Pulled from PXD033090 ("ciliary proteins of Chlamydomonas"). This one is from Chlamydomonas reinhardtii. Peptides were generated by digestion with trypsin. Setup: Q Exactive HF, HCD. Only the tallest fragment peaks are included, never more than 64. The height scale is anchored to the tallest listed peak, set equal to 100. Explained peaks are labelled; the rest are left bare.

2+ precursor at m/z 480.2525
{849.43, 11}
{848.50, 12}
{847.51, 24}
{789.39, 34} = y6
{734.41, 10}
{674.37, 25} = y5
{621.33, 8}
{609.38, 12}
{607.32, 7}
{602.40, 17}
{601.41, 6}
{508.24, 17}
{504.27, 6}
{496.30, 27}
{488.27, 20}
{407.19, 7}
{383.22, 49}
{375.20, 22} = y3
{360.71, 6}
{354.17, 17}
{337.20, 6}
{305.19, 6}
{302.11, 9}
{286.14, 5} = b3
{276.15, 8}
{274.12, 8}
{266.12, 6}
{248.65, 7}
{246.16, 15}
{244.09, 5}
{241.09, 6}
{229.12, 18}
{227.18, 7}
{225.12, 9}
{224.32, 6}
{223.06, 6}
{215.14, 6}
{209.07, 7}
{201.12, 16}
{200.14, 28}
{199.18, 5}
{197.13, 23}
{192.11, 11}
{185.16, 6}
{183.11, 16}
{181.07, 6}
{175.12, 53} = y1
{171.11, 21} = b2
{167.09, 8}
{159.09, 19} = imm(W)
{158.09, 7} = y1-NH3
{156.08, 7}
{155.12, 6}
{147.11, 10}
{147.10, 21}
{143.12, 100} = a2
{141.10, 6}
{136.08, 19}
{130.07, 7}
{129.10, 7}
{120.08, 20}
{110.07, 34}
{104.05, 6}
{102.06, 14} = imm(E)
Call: GIDWLAER
Estimated confidence: secure
Theoretical neutral mass: 958.4872 Da; Precursor error: +3.3 ppm; Share of listed intensity explained: 32%; Protein: ADP-ribosylation factor-like protein 6 (CHLRE_16g664500v5, A8JF99); Protein positions: 171-178; Taxon: Chlamydomonas reinhardtii